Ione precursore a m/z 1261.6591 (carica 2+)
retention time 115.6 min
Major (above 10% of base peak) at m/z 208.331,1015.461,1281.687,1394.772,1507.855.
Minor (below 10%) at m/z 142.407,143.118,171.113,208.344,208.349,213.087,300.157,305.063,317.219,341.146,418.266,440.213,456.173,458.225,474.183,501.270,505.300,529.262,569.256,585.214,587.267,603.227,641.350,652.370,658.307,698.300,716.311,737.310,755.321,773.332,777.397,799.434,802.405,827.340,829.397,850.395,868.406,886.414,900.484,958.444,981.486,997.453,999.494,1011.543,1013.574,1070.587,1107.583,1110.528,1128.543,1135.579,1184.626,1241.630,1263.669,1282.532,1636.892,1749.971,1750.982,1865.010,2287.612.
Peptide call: GIETGAEDLEILPNGLTFFSTGLK
Probability: 99%
Modifications: none
Error: +3.4 ppm
Share of listed intensity explained: 68%
Bond coverage: 19 of 23
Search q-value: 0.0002
Measured neutral mass: 2521.304 Da
Ion assignments: 317.219 [y3], 418.266 [y4], 505.300 [y5], 652.370 [y6], 799.434 [y7], 900.484 [y8], 1013.574 [y9], 1070.587 [y10], 1184.626 [y11], 1281.687 [y12], 641.350 [y12^2], 1394.772 [y13], 1507.855 [y14], 1636.892 [y15], 1749.971 [y16], 1865.010 [y17], 171.113 [b2], 300.157 [b3], 458.225 [b5], 529.262 [b6], 658.307 [b7], 773.332 [b8], 886.414 [b9], 1015.461 [b10], 1128.543 [b11], 1241.630 [b12], 1263.669 [y12-H2O], 440.213 [b5-H2O], 755.321 [b8-H2O], 868.406 [b9-H2O], 997.453 [b10-H2O], 1110.528 [b11-H2O], 143.118 [a2], 501.270 [a6], 1750.982 [y16 iso1]

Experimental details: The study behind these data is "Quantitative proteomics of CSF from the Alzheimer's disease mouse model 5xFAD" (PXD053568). Sampled organism(s): Mus musculus. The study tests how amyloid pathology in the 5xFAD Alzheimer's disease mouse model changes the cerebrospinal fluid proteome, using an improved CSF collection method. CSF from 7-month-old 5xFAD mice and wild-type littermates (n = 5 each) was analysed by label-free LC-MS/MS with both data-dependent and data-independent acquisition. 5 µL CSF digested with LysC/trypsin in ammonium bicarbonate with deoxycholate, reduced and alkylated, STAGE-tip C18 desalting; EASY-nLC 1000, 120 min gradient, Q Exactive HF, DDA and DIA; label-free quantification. Sample details: material: cerebrospinal fluid. Proteins were digested with trypsin. MS2 spectra: HCD, acquired on Q Exactive HF.